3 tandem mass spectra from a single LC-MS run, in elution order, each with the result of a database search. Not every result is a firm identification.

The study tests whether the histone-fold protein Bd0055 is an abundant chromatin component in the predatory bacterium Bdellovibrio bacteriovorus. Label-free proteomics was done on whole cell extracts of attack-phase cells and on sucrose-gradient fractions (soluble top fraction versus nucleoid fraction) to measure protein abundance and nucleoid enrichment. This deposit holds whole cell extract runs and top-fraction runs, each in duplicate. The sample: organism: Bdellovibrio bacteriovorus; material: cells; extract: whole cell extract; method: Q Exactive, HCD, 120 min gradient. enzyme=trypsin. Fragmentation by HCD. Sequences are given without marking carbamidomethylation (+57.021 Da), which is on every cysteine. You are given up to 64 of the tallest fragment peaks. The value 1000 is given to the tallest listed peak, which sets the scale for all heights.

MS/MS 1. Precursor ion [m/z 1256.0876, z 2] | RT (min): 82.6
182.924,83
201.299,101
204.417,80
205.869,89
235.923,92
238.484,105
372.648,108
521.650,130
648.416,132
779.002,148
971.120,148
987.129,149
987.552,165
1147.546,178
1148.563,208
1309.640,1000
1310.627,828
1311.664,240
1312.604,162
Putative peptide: none found

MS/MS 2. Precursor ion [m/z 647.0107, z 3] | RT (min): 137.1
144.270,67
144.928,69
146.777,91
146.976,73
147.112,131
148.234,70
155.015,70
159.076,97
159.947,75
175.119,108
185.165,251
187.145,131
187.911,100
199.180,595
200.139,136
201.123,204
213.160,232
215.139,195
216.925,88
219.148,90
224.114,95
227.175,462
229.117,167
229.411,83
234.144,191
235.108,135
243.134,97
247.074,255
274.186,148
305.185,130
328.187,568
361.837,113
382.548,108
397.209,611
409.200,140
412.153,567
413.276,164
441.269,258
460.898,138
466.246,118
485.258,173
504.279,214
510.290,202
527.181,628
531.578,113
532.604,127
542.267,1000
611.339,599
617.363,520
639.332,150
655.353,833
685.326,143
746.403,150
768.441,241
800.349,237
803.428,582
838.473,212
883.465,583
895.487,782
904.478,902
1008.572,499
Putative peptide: ILEEMDSLLGNITIYSK
Conf.: probable, 95%
Competing matches: none close
Error: +4.3 ppm
Backbone bonds with an ion: 10 of 16
Stretches of unproven order: M5-L8, N11-I12
Interpreted peaks:
- 147.112: y1
- 199.180: a2
- 227.175: b2
- 234.144: y2
- 397.209: y3
- 485.258: b4
- 510.290: y4
- 611.339: y5
- 800.349: b7-H2O
- 838.473: y7
- 895.487: y8
- 1008.572: y9

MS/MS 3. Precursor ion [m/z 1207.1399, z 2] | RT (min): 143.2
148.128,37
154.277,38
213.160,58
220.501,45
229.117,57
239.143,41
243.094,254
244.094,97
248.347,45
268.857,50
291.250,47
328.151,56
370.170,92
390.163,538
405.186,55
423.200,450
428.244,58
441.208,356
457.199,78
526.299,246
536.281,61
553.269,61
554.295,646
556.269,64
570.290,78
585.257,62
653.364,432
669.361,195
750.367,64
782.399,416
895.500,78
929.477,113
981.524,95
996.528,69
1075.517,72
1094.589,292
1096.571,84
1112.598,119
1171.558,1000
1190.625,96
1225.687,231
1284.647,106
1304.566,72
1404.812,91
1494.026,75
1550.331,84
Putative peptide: unknown